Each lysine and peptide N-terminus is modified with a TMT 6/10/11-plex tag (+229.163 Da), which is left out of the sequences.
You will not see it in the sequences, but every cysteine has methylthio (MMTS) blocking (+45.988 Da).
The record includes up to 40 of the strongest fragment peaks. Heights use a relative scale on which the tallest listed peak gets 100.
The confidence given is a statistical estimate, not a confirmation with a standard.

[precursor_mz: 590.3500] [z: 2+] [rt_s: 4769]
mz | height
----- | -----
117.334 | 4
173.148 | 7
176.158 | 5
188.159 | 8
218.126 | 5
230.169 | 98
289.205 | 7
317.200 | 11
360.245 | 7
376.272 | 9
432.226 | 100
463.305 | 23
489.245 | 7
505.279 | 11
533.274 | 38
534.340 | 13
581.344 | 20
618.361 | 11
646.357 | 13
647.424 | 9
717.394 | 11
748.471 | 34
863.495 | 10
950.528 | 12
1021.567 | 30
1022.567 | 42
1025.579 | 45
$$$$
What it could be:
#1 SDTLASK	near certain, 99%
PTMs: only the fixed ones; Precursor error: -4.9 ppm; Bonds covered: 6 of 6; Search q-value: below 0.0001; From protein: Alpha-2-macroglobulin receptor-associated protein (Lrpap1, Q99068); Protein positions: 217-223; Protein's organism: Rattus norvegicus; Measured neutral mass: 1178.685 Da; Order taken from the database: none
Peak annotations: 230.169 whole tag, 289.205 a1, 317.200 b1, 376.272 y1, 432.226 b2, 463.305 y2, 505.279 a3, 533.274 b3, 534.340 y3, 581.344 prec-H2O 2+, 618.361 a4, 646.357 b4, 647.424 y4, 717.394 b5, 748.471 y5, 863.495 y6

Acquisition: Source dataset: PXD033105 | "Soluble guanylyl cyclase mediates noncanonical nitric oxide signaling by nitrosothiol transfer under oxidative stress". The study's record names Mus musculus and Rattus norvegicus. Proteins were cut into peptides with trypsin. Instrument for these spectra: Q Exactive HF.